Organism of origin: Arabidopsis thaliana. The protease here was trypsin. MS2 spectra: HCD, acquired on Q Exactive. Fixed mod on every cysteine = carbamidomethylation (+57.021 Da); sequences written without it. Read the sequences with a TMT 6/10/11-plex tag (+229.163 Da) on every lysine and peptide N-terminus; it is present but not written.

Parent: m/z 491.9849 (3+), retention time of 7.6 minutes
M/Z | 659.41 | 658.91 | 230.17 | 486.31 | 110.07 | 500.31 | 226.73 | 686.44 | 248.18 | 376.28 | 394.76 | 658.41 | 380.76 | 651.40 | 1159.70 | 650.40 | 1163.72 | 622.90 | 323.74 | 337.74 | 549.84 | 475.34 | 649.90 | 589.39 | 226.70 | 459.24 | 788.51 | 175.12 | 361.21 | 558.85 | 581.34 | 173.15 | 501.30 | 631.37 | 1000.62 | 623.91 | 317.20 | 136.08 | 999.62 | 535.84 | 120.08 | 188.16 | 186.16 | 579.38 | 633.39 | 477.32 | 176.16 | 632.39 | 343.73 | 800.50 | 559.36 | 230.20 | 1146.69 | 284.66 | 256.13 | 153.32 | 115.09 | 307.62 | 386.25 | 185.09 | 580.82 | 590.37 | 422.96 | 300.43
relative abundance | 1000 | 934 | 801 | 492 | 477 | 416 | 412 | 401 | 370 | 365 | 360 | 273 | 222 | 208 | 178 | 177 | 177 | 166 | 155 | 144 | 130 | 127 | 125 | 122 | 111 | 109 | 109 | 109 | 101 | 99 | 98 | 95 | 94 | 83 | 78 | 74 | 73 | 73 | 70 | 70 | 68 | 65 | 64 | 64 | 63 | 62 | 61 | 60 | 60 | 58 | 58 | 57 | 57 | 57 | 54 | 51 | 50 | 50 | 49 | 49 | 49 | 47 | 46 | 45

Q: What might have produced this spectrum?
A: SKNPNVK
Conf.: 0.90

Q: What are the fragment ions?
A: tag ion 230.17 | p-NH3+++ 486.31 | b5++ 500.31 | y4 686.44 | y1 376.28 | b3++ 394.76 | b2++ 337.74 | b6++ 549.84 | y2 475.34 | y3 589.39 | b3 788.51 | b1 317.20 | y6++ 579.38 | y4++ 343.73 | y5 800.50

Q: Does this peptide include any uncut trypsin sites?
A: The enzyme failed to cut after K2, giving a count of 1.